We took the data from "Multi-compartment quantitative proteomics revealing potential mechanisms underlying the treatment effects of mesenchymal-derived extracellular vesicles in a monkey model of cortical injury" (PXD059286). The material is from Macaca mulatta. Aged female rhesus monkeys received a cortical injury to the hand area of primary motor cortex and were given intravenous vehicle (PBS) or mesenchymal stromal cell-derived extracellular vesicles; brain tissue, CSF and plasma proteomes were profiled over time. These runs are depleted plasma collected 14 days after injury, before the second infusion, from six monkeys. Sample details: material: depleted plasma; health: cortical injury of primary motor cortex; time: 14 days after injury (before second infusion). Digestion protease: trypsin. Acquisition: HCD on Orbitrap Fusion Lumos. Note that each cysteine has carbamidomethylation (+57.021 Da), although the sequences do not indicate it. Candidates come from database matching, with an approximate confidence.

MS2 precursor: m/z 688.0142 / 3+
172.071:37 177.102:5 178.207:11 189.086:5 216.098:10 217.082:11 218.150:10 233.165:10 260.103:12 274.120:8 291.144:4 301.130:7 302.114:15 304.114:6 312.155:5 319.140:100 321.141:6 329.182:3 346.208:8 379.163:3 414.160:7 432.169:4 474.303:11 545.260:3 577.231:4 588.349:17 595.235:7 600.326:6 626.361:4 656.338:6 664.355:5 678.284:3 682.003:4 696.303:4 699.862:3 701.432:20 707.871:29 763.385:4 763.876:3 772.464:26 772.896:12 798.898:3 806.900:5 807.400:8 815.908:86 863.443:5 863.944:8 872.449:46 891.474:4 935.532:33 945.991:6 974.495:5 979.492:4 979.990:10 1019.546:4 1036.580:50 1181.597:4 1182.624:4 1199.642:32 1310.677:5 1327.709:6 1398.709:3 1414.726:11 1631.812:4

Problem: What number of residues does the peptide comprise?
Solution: Length: 18 residues.

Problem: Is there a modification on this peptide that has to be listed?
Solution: No, nothing to report.

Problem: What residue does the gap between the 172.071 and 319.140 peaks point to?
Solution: The gap is 147.069, which matches phenylalanine (F), residue mass 147.068.

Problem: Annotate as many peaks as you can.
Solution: 218.150 (y2), 346.208 (y3), 474.303 (y4), 588.349 (y5), 701.432 (y6), 772.464 (y7), 935.532 (y8), 1036.580 (y9), 1199.642 (y10), 600.326 (y10++), 1327.709 (y11), 664.355 (y11++), 1414.726 (y12), 707.871 (y12++), 815.908 (y14++), 872.449 (y15++), 945.991 (y16++), 974.495 (y17++), 172.071 (b2), 319.140 (b3), 329.182 (y3-NH3), 1019.546 (y9-NH3), 1182.624 (y10-NH3), 1310.677 (y11-NH3), 763.385 (y13-H2O++), 763.876 (y13-NH3++), 806.900 (y14-H2O++), 807.400 (y14-NH3++), 863.443 (y15-H2O++), 863.944 (y15-NH3++), 301.130 (b3-H2O), 302.114 (b3-NH3), 291.144 (a3), 189.086 (internal SE-CO), 216.098 (internal SQ), 217.082 (internal SE), 304.114 (internal SES), 379.163 (internal SQY)

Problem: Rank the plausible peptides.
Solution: NGFISESQYTYALNKQAK, near certain, 99%